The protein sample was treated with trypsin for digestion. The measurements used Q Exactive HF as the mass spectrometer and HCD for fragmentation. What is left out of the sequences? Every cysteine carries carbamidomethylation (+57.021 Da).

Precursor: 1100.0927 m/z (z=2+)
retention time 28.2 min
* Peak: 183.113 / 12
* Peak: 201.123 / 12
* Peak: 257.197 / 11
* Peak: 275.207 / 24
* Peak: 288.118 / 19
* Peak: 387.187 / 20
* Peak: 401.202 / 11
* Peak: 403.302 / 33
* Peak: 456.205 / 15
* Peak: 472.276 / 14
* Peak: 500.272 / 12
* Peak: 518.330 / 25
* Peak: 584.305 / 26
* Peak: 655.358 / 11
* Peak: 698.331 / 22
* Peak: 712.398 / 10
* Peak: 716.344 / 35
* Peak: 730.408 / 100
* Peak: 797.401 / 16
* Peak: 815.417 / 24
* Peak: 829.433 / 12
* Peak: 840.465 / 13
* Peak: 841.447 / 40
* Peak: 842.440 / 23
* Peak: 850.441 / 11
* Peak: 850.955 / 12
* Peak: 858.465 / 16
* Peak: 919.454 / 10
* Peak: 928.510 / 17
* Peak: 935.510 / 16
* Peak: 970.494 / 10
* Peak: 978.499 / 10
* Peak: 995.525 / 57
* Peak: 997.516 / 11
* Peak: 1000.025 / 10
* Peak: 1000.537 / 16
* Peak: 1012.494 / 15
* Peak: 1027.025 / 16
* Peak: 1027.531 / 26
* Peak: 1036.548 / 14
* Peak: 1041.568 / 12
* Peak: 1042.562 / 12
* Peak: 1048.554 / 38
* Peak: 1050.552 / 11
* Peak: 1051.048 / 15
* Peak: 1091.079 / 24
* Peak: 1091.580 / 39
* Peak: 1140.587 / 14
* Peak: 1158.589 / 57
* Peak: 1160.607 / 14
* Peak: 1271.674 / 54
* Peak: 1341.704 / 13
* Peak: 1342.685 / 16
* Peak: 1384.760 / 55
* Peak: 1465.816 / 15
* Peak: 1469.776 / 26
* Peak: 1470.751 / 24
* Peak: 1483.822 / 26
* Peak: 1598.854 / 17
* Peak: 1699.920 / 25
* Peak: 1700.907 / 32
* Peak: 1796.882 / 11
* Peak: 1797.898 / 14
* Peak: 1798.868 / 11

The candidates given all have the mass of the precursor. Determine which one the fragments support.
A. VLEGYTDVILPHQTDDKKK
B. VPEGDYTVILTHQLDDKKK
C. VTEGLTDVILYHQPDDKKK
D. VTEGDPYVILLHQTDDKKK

Final answer: C, VTEGLTDVILYHQPDDKKK. Matched b and y ions by option: 6 for A, 6 for B, 23 for C and 10 for D.

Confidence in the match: high
Ion assignments:
y(2): 275.207
y(3): 403.302
y(4): 518.330
y(6): 730.408
y(7): 858.465
y(8): 995.525
y(9): 1158.589
y(10): 1271.674
y(11): 1384.760
y(12): 1483.822
y(13): 1598.854
y(16)++: 935.510
y(17)++: 1000.025
y(18)++: 1050.552
b(2): 201.123
b(4): 387.187
b(5): 500.272
b(7): 716.344
b(8): 815.417
b(12): 1341.704
b(13): 1469.776
b(16): 1796.882
b(18)++: 1027.025
y(2)-H2O: 257.197
y(6)-H2O: 712.398
y(7)-H2O: 840.465
y(7)-NH3: 841.447
y(8)-NH3: 978.499
y(9)-H2O: 1140.587
y(12)-H2O: 1465.816
b(2)-H2O: 183.113
b(7)-H2O: 698.331
b(8)-H2O: 797.401
a(5): 472.276
prec-H2O++: 1091.079
prec-NH3++: 1091.580
int TEG: 288.118
int TEGL: 401.202
int PDDK: 456.205
int PDDKK: 584.305
b(18)++ isotope: 1027.531
y(18)++ isotope: 1051.048
b(16) isotope: 1797.898